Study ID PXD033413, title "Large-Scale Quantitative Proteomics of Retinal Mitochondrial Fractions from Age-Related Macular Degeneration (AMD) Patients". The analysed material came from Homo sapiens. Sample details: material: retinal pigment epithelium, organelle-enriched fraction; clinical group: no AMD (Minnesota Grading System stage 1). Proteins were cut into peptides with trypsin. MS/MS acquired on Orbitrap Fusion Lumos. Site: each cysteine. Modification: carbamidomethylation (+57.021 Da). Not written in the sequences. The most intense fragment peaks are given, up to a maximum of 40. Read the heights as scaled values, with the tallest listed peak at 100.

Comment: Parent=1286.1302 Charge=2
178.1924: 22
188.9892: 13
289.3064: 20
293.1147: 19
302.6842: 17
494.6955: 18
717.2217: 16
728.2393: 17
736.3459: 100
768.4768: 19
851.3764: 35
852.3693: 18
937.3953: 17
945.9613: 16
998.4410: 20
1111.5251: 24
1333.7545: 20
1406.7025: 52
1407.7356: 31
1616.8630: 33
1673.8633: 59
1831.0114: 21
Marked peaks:
| m/z | ion |
|---|---|
| 736.3459 | y6 |
| 851.3764 | y7 |
| 998.4410 | y8 |
| 1111.5251 | y9 |
| 1406.7025 | y12 |
| 1616.8630 | y14 |
| 1673.8633 | y15 |
| 937.3953 | b9-H2O |
| 293.1147 | YE internal |
Best candidate: GYYEQTGVGPLPVVLFN[Deamidated]GMPFER
Estimated confidence: strong
Modifications: deamidation on N17; Molecular formula: C120H175N27O34S; Calculated monoisotopic mass: 2570.2515 Da; Precursor mass error: -2.2 ppm; Matched intensity: 59%; Bonds covered: 7 of 22; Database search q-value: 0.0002; Protein: UDP-glucose:glycoprotein glucosyltransferase 1 (UGGT1, Q9NYU2); Position in protein: 621-643; Observed mass: 2570.246 Da; Stretches of unproven order: G1-V8, P10-L11, P12-V14, G18-R23